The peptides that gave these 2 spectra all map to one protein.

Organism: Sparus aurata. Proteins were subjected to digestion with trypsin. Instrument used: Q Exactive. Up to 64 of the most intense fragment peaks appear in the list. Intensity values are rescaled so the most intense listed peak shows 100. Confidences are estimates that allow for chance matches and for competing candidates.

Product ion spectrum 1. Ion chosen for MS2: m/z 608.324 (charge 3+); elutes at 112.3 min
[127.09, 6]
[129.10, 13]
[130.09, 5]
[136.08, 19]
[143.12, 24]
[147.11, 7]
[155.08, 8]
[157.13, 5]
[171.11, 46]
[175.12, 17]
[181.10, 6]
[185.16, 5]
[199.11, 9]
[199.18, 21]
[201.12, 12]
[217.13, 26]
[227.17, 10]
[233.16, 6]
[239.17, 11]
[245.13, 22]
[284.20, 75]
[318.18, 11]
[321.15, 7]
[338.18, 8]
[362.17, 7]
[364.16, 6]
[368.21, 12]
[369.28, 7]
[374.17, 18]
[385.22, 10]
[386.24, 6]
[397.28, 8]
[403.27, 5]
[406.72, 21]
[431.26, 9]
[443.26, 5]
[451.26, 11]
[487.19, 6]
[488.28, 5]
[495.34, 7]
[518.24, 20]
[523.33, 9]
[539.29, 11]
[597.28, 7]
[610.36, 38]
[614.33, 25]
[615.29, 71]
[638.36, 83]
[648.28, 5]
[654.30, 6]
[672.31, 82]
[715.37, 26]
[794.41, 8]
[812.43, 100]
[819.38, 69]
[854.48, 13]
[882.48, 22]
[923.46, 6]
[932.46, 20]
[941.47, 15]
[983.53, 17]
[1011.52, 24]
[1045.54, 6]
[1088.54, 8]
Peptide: DIRPGVPFEPTYIYR [90%]
Peak identities: 812.43 -> y6; 638.36 -> b6; 610.36 -> a6; 715.37 -> y5; 614.33 -> y4; 1011.52 -> b9; 882.48 -> b8; 406.72 -> y6++; 136.08 -> immonium Y; 374.17 -> internal PFE; 175.12 -> y1; 983.53 -> a9; 941.47 -> y7; 854.48 -> a8; 368.21 -> b7++; 201.12 -> a2; 451.26 -> y3; 539.29 -> b5; 385.22 -> b3; 794.41 -> y6-H2O; 338.18 -> y2; 1088.54 -> y8; 362.17 -> internal PTY; 321.15 -> y2-NH3; 923.46 -> y7-H2O

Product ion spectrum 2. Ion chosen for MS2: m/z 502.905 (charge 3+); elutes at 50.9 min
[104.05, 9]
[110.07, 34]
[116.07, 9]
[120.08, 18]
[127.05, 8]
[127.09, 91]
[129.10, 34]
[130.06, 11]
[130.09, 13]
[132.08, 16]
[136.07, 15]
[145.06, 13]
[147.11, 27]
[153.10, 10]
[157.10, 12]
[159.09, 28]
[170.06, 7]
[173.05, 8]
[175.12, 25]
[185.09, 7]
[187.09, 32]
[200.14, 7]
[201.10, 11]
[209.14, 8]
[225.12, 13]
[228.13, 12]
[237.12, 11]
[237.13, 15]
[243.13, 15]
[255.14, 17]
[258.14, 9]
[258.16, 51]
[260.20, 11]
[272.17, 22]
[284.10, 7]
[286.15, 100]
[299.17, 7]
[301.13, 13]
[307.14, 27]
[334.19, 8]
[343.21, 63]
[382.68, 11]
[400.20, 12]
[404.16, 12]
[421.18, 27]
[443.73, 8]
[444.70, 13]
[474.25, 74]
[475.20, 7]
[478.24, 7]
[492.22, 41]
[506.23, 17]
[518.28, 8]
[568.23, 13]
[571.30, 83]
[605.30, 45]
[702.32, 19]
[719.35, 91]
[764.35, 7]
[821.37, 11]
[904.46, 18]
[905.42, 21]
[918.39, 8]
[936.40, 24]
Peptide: DGPVHVSEDPMAPR [99%]
Peak identities: 286.15 -> y5++; 571.30 -> y5; 474.25 -> y4; 343.21 -> y3; 605.30 -> b6; 110.07 -> immonium H; 175.12 -> y1; 936.40 -> b9; 272.17 -> y2; 255.14 -> y2-NH3; 506.23 -> b5; 145.06 -> a2; 821.37 -> b8; 104.05 -> immonium M; 173.05 -> b2; 918.39 -> b9-H2O; 334.19 -> internal PVH; 478.24 -> a5
Likely interfering peptide: VWNLANC[Carbamidomethyl]K (2+, m/z 502.75): 147.11 -> y1; 307.14 -> y2; 400.20 -> b3; 421.18 -> y3; 492.22 -> y4; 719.35 -> y6; 905.42 -> y7

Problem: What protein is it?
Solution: Ubiquitin carboxyl-terminal hydrolase (USP10, A0A671XR58).

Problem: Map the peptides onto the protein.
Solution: DGPVHVSEDPMAPR (451-464), DIRPGVPFEPTYIYR (562-576).

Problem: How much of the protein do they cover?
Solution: 29 of 869 residues (3%).